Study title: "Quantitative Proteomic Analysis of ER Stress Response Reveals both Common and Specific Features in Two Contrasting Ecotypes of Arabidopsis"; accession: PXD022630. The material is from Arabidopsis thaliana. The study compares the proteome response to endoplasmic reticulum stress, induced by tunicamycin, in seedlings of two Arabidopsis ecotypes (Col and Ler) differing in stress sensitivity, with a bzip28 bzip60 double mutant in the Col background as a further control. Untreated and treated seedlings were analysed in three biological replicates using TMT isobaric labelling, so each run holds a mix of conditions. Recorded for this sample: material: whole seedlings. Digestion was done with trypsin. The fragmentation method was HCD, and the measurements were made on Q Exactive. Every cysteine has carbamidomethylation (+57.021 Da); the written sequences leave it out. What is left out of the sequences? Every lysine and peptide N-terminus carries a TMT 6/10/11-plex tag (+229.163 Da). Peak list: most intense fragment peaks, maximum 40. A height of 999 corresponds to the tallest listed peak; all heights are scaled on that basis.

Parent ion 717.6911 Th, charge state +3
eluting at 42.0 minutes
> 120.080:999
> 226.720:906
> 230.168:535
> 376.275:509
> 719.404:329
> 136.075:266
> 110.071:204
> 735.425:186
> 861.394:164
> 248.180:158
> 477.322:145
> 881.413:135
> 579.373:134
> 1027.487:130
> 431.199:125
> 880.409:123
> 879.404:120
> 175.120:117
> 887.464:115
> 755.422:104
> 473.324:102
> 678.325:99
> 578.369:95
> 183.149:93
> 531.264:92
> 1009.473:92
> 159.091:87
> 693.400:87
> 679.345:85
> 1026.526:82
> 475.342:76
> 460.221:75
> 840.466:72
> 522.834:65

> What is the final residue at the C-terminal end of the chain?
K (lysine).

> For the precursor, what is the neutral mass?
The expression (m/z − 1.00728) × 3 evaluates to 2150.051 Da.

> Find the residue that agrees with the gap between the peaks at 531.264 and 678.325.
A residue mass of 147.068, that of phenylalanine (F), matches the observed gap of 147.061.

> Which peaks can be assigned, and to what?
120.08: imm. F, 230.17: intact tag, 376.28: y1, 460.22: b2, 477.32: y2, 531.26: b3, 578.37: y3, 678.33: b4, 693.40: y4, 840.47: y5, 861.39: b6-H2O, 879.40: b6, 880.41: b6+i, 881.41: b6+2i, 1026.53: y7

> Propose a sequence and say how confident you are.
#1 DDAFNSFVADFDTTK: firm, 99%

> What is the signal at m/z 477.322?
Assignment for m/z 477.322: y2, i.e. the last 2 residues (TK), charge 1+.